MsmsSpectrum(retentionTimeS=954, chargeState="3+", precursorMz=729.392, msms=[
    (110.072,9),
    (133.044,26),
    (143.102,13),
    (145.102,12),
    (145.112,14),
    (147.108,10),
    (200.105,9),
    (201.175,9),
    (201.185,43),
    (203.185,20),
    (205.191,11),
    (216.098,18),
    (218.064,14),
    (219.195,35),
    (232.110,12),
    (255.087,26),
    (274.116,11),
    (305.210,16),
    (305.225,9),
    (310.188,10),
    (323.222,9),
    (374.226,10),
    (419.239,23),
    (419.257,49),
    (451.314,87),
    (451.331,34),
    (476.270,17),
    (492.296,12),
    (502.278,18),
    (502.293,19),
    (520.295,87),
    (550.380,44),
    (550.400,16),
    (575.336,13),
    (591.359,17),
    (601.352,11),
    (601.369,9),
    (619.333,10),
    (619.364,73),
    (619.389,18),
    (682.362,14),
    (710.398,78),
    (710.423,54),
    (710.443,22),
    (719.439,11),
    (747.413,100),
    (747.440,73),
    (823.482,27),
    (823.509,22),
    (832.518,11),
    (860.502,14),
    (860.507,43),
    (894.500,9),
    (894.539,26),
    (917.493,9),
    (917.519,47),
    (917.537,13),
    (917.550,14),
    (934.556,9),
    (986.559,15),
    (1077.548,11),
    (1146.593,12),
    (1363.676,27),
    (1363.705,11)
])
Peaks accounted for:
451.314  y1
550.380  y2
710.423  y3
823.509  y4
894.539  y5
419.257  b1
520.295  b2
619.364  b3
747.440  b4
860.507  b5
917.537  b6
1077.548  b7
1363.705  b10
502.293  b2-18
601.369  b3-18
1146.593  b8-18
719.439  a4
832.518  a5
216.098  internal SQ
133.044  immonium C(cam)
305.210  cleaved tag
Ranked matches:
#1 [iTRAQ8plex]-NTVQLGC[Carbamidomethyl]SQAIC[Carbamidomethyl]VK[iTRAQ8plex]	high
Modifications: an iTRAQ 8-plex tag on the N-terminus, carbamidomethylation on C7, carbamidomethylation on C12 and an iTRAQ 8-plex tag on K14
Elemental formula: C78[13C]14H160N26[15N]2O28S2
Backbone bonds with an ion: 12 of 13
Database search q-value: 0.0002
Residues whose order the peaks leave open: S8-Q9

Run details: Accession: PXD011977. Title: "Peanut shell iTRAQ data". Source organism: Arachis hypogaea. Experimental condition: run type: fraction series; material: shell; extract: high-pH reversed-phase peptide fraction; itraq channels: mixed treatment conditions. The digest was prepared with trypsin. Data were collected on TripleTOF 5600.